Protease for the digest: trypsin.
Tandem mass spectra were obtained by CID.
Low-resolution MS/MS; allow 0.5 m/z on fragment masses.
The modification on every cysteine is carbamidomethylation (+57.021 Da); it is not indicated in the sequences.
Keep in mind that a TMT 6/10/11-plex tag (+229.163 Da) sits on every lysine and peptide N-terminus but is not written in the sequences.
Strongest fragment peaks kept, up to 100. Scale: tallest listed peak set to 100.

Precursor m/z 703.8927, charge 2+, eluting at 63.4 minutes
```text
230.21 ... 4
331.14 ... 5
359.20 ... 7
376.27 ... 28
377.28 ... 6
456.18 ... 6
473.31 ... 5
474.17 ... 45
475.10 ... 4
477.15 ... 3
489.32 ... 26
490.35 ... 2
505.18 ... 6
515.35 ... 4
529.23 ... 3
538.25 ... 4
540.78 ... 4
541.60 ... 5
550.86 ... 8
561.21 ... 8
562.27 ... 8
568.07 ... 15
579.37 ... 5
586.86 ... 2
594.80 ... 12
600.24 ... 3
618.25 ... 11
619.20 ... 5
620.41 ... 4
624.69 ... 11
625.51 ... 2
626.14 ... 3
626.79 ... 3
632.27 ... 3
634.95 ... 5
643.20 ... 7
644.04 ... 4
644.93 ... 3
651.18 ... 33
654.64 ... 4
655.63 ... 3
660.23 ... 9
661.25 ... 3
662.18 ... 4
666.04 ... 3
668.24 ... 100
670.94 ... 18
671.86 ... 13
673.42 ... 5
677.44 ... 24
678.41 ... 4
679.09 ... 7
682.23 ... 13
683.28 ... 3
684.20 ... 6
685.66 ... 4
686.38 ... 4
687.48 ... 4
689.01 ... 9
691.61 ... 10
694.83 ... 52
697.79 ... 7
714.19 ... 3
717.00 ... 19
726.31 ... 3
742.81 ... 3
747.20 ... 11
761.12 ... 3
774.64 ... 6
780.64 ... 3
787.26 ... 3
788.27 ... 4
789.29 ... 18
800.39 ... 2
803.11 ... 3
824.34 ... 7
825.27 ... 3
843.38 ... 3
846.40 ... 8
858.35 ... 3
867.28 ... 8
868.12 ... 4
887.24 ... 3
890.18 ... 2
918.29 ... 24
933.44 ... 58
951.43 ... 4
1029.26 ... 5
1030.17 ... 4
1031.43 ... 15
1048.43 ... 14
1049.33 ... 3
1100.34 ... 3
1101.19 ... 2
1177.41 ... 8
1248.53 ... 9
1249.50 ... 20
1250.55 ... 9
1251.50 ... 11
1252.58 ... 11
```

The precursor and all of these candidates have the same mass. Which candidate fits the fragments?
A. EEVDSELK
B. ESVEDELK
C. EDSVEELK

Answer: C
b and y ions matched: 9 for A, 8 for B and 14 for C.

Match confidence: very strong, 99%
Fragment annotation:
331.14 a(1)
376.27 y(1)
377.28 y(1) M+1
456.18 b(2)-H2O
474.17 b(2)
475.10 b(2) M+1
489.32 y(2)
490.35 y(2) M+1
561.21 b(3)
618.25 y(3)
619.20 y(3) M+1
632.27 a(4)
660.23 b(4)
661.25 b(4) M+1
694.83 p-H2O++
789.29 b(5)
846.40 y(5)
918.29 b(6)
933.44 y(6)
1031.43 b(7)
1048.43 y(7)
1049.33 y(7) M+1